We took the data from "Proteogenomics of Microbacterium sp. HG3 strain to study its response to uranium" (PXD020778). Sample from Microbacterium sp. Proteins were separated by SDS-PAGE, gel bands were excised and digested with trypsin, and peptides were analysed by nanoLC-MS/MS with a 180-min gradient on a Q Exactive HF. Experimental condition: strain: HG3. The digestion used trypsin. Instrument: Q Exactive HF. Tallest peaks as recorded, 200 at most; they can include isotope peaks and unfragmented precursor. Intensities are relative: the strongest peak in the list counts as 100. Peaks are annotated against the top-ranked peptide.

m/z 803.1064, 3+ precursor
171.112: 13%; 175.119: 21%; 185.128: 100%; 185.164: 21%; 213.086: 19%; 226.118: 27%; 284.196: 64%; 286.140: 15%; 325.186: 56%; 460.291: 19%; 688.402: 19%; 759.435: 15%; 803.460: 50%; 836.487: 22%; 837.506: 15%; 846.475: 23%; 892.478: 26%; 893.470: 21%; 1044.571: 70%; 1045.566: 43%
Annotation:
- b2, 185.128
- y10, 1044.571
- b3, 284.196
- PQV internal, 325.186
- y10 isotope, 1045.566
- PQ internal, 226.118
- y8, 846.475
- b8, 836.487
- y1, 175.119
- y6, 688.402
- y4, 460.291
- DP internal, 213.086
- y7, 759.435
- VAD internal, 286.140
- VA internal, 171.112
Putative IDs: {"ALVLDPQVIVADEPTSALDVSVR": "90%"}
Molecular formula: C106H179N27O36; Precursor error: -1.3 ppm; Share of listed intensity explained: 80%; Bonds covered: 9 of 22; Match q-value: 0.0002; Measured neutral mass: 2406.297 Da